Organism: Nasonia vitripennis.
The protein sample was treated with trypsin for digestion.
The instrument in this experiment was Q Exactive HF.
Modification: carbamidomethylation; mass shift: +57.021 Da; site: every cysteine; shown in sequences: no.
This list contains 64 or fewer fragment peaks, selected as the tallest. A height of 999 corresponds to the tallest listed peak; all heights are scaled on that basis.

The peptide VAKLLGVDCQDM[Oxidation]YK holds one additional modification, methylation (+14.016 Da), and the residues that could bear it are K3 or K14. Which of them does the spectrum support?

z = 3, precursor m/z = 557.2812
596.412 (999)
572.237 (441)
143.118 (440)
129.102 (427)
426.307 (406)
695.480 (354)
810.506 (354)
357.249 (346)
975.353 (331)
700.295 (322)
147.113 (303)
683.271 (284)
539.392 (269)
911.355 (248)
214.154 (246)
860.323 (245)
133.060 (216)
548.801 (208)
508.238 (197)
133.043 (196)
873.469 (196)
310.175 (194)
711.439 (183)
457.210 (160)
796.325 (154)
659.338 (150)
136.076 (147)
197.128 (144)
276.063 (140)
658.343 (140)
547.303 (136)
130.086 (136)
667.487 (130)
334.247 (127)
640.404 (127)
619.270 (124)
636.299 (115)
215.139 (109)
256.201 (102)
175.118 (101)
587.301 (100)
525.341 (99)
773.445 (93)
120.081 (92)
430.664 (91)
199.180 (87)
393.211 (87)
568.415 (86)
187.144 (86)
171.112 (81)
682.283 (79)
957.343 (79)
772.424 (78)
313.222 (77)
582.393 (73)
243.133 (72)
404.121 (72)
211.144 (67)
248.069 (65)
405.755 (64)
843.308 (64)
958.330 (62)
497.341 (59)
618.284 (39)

For b4 at 426.307, y4 at 572.237 and b6 at 596.412, K3 gives a match and placement on K14 gives none. The modified residue is K3: VAK[Methyl]LLGVDCQDM[Oxidation]YK.

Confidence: strong
Peaks accounted for: 129.10 y1-18, 130.09 y1-17, 133.04 Imm-C(cam), 136.08 Imm-Y, 143.12 a2, 147.11 y1, 171.11 b2, 214.15 internal AK[Methyl], 248.07 internal DC-28, 256.20 internal K[Methyl]L, 276.06 internal DC, 310.18 y2, 313.22 b3, 393.21 y3-64, 404.12 internal DCQ, 405.76 b8^2+, 426.31 b4, 430.66 y6^2+, 457.21 y3, 508.24 y4-64, 539.39 b5, 568.42 a6, 572.24 y4, 596.41 b6, 636.30 y5-64, 667.49 a7, 682.28 y5-18, 683.27 y5-17, 695.48 b7, 700.30 y5, 796.33 y6-64, 810.51 b8, 860.32 y6, 911.36 y7-64, 957.34 y7-18, 958.33 y7-17, 975.35 y7